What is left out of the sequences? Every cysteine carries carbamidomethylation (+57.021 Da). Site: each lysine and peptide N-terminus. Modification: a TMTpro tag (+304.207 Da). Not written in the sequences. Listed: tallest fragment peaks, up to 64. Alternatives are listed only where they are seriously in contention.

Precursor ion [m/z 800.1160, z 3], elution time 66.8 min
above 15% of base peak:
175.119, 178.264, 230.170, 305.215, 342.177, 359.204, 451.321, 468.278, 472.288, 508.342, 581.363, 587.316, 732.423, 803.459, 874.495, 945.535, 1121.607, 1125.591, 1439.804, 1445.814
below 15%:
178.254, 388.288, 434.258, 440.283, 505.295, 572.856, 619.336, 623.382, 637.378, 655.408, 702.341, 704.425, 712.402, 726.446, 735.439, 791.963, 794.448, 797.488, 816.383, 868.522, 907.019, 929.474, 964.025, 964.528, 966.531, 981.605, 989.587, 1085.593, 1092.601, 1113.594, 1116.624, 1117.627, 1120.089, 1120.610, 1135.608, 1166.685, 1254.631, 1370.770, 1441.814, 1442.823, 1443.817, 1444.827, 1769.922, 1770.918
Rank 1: YLMKEPVLNDDLPSR
Probability: 99%
Theoretical neutral mass: 2397.3223 Da | Error: +1.6 ppm | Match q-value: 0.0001 | From protein: Dimethylaniline monooxygenase [N-oxide-forming] 2 (Fmo2, Q8K2I3) | Taxon: Mus musculus | Neutral mass: 2397.326 Da
Ions assigned:
175.119,y1
305.215,whole tag
342.177,y3-NH3
359.204,y3
440.283,a1
468.278,b1
472.288,y4
572.856,b4++
581.363,b2
587.316,y5
637.378,b5++
702.341,y6
712.402,b3
735.439,b7++
816.383,y7
929.474,y8
964.025,b11++
964.528,b11++ M+1
1125.591,y10
1254.631,y11

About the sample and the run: The sample under study is from Mus musculus. Sample details: material: heart. The protease here was trypsin. Mass spectrometer Orbitrap Fusion Lumos, fragmentation HCD.